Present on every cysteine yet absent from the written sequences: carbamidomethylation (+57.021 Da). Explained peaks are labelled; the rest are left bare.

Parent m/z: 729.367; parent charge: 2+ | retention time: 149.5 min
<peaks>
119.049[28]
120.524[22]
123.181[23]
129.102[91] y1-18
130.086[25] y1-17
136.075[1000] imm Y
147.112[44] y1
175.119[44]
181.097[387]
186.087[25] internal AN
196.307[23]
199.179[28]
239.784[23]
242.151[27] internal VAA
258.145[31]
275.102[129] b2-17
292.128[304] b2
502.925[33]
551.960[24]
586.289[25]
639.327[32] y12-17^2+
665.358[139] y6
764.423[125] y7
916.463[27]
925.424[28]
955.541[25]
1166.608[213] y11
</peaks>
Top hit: YQSSDIVAANYVK, very likely
Formula: C65H100N16O22; Theoretical neutral mass: 1456.7198 Da; Explained intensity: 74%; Bonds covered: 4 of 12; From protein: mitogen-activated protein kinase kinase (TRIADDRAFT_21381, B3RN11); Position in protein: 276-288; Neutral mass: 1456.719 Da

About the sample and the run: This one is from Trichoplax sp. H2. Conditions of this sample: material: whole animals. Proteins were proteolysed with trypsin. Acquisition: HCD on Q Exactive.